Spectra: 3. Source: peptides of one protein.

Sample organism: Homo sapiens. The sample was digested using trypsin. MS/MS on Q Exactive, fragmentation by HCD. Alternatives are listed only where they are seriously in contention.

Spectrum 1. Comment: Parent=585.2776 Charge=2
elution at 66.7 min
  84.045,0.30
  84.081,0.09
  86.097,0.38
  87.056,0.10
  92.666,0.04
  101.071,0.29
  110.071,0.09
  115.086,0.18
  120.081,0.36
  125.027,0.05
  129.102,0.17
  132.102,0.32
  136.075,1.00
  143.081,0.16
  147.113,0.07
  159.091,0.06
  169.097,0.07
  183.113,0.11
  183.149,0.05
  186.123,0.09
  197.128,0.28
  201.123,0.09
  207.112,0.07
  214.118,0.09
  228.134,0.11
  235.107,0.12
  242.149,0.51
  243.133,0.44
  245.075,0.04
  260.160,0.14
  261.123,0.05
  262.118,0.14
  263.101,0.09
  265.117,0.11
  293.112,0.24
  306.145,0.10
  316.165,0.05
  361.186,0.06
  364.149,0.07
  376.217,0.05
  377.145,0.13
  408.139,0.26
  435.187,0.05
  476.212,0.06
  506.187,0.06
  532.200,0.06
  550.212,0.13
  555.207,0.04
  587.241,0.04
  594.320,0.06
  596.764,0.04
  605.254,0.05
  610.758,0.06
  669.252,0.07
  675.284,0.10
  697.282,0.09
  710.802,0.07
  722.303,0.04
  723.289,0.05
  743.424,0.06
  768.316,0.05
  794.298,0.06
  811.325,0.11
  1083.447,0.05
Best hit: AAYEDFNVQL
Confidence: near certain
Fragment ions: 132.10 is y1 +L | 260.16 is y2 +Q | 143.08 is b2 +AA | 306.15 is b3 +Y | 435.19 is b4 +E | 550.21 is b5 +D | 697.28 is b6 +F | 811.33 is b7 +N | 242.15 is y2-18 | 243.13 is y2-17 | 532.20 is b5-18 | 794.30 is b7-17 | 115.09 is a2 | 186.12 is internal NV-28 | 207.11 is internal AY-28 | 214.12 is internal NV | 228.13 is internal VQ | 235.11 is internal AY | 245.08 is internal ED | 262.12 is internal FN | 263.10 is internal DF | 265.12 is internal YE-28 | 293.11 is internal YE | 361.19 is internal FNV | 364.15 is internal AYE | 377.15 is internal DFN | 408.14 is internal YED | 476.21 is internal DFNV | 506.19 is internal EDFN | 555.21 is internal YEDF | 84.05 is Imm-E-18 | 86.10 is Imm-L/I | 87.06 is Imm-N | 101.07 is Imm-Q | 120.08 is Imm-F | 136.08 is Imm-Y

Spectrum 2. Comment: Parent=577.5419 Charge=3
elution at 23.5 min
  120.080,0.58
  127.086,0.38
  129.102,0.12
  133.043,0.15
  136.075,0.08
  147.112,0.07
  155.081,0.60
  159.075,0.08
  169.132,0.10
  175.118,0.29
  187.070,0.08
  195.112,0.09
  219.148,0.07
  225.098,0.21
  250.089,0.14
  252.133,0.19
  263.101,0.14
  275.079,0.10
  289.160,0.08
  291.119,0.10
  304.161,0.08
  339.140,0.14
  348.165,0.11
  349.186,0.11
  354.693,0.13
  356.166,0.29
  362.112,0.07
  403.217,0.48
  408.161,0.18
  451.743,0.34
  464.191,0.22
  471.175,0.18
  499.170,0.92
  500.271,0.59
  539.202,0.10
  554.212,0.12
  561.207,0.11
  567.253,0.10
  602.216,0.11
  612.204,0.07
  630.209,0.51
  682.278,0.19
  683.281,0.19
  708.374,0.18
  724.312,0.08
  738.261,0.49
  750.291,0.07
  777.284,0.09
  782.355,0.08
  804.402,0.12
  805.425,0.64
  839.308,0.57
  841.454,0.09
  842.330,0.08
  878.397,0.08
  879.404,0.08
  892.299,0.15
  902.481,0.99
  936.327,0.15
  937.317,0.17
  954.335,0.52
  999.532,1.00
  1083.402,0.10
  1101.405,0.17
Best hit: HSNC(+57.02)MFDTC(+57.02)NC(+57.02)ER
Confidence: near certain
Fragment ions: 175.12 is y1 +R | 304.16 is y2 +E | 464.19 is y3 +C(+57.02) | 738.26 is y5 +C(+57.02)N | 839.31 is y6 +T | 954.34 is y7 +D | 1101.41 is y8 +F | 225.10 is b2 +HS | 339.14 is b3 +N | 499.17 is b4 +C(+57.02) | 250.09 is b4^2 | 630.21 is b5 +M | 777.28 is b6 +F | 892.30 is b7 +D | 561.21 is y4-17 | 936.33 is y7-18 | 937.32 is y7-17 | 1083.40 is y8-18 | 612.20 is b5-18 | 471.18 is a4 | 602.22 is a5 | 362.11 is internal SNC(+57.02) | 120.08 is Imm-F | 133.04 is Imm-C(cam)

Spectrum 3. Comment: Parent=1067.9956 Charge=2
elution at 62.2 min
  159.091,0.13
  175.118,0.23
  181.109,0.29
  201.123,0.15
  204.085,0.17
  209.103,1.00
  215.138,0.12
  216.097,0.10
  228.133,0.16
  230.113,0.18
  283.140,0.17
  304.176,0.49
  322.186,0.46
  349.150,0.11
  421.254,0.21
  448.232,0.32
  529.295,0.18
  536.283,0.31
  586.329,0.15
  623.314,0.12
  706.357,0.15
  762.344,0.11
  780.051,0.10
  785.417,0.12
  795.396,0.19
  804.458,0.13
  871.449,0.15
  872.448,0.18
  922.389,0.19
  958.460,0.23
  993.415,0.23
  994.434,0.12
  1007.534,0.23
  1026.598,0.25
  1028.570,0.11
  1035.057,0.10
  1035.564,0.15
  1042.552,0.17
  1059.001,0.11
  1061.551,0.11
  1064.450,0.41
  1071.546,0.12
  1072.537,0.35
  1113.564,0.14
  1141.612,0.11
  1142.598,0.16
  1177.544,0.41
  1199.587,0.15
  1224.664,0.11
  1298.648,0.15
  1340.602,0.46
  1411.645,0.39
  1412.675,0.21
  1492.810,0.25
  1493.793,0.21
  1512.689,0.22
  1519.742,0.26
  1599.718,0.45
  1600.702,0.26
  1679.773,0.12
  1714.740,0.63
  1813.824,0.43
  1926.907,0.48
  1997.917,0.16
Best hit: HALVDSTAYLAAC(+57.02)AQDLC(+57.02)R
Confidence: very likely
Fragment ions: 175.12 is y1 +R | 448.23 is y3 +LC(+57.02) | 762.34 is y6 +AQD | 922.39 is y7 +C(+57.02) | 993.42 is y8 +A | 1064.45 is y9 +A | 1177.54 is y10 +L | 1340.60 is y11 +Y | 1411.65 is y12 +A | 1512.69 is y13 +T | 1599.72 is y14 +S | 1714.74 is y15 +D | 1813.82 is y16 +V | 1926.91 is y17 +L | 1997.92 is y18 +A | 209.10 is b2 +HA | 322.19 is b3 +L | 421.25 is b4 +V | 536.28 is b5 +D | 623.31 is b6 +S | 795.40 is b8 +TA | 958.46 is b9 +Y | 1071.55 is b10 +L | 1142.60 is b11 +A | 304.18 is b3-18 | 706.36 is b7-18 | 181.11 is a2 | 1059.00 is prec-18^2

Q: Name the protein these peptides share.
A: Mucin-5B (MUC5B, Q9HC84).